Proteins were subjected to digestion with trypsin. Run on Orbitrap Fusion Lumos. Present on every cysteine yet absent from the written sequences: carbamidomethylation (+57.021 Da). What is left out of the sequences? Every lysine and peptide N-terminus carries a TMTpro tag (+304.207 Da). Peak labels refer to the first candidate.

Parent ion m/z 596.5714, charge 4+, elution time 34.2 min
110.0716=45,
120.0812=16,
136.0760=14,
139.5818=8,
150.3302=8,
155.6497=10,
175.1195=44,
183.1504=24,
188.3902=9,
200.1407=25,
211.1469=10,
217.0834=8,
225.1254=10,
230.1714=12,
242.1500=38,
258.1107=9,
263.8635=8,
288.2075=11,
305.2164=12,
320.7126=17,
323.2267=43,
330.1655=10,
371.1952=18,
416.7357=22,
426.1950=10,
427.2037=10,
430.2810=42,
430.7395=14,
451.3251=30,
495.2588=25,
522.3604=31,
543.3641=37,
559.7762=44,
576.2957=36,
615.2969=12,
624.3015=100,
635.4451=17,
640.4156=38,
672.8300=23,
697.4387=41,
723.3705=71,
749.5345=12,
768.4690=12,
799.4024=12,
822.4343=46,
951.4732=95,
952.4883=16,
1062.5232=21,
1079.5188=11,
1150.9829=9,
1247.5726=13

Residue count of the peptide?
20 amino acid residues.

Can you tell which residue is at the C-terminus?
That is arginine (R).

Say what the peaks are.
y1: 175.12
y4: 430.28
y5: 543.36
y6: 640.42
y6++: 320.71
y7: 697.44
y8: 768.47
b5++: 430.74
b6++: 495.26
b7++: 559.78
b8++: 624.30
b9++: 672.83
y16-NH3++: 822.43
b8-H2O++: 615.30
b12-H2O++: 799.40
PL-CO internal: 183.15
PL internal: 211.15
imm H: 110.07
intact tag: 305.22

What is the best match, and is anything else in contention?
ISMSHEEEPLGTAGPLALAR (0.99)